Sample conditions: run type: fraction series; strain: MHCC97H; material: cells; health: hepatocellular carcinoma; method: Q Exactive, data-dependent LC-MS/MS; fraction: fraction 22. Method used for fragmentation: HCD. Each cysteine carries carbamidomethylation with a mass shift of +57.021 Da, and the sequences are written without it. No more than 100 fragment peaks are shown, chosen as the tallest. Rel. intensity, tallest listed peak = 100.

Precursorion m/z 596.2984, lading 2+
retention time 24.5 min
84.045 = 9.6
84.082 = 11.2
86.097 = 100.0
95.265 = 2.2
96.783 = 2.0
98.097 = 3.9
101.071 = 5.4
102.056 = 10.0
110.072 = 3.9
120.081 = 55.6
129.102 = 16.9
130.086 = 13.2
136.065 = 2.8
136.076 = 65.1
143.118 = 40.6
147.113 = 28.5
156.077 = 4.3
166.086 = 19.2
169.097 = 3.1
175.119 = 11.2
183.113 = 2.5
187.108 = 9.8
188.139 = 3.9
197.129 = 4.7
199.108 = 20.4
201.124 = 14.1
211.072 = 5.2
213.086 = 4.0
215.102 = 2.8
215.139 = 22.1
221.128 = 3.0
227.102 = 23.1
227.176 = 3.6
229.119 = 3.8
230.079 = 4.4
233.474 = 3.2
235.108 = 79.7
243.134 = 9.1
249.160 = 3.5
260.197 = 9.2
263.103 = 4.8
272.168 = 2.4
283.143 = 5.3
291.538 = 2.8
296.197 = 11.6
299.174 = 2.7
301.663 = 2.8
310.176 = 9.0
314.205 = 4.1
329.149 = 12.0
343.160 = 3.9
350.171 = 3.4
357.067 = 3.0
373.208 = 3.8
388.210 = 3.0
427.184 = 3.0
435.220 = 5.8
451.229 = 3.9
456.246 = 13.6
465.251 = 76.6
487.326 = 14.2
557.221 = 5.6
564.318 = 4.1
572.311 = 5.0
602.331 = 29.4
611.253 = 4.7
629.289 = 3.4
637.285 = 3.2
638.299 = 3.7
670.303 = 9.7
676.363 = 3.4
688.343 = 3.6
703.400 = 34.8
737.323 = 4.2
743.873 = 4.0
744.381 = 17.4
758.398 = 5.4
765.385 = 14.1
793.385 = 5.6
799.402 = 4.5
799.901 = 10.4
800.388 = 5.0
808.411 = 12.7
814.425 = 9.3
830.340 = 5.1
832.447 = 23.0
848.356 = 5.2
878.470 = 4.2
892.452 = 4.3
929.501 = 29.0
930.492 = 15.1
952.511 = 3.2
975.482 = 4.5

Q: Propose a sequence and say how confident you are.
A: DFPETN[Deamidated]NILK (prob. 0.95)

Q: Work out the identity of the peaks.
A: y1 (147.11) | y2 (260.20) | y4 (487.33) | y6 (703.40) | y7 (832.45) | y8 (929.50) | y8^2 (465.25) | b2 (263.10) | y1-H2O (129.10) | y1-NH3 (130.09) | y7-H2O (814.43) | y8-H2O^2 (456.25) | a2 (235.11) | internal PE-CO (199.11) | internal PE (227.10) | internal IL (227.18) | internal N[Deamidated]N (230.08) | internal N[Deamidated]NI (343.16) | internal PETN[Deamidated]N (557.22) | internal PETN[Deamidated]NI (670.30) | Imm-E-H2O (84.05) | Imm-K-NH3 (84.08) | Imm-L/I (86.10) | Imm-E (102.06) | Imm-F (120.08)

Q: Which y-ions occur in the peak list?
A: y1, y2, y4, y6, y7 and y8.

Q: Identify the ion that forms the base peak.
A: m/z 86.097 = Imm-L/I; the immonium ion of leucine or isoleucine.

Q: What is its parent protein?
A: GMP synthase [glutamine-hydrolyzing] (GMPS, P49915), residues 458 to 467.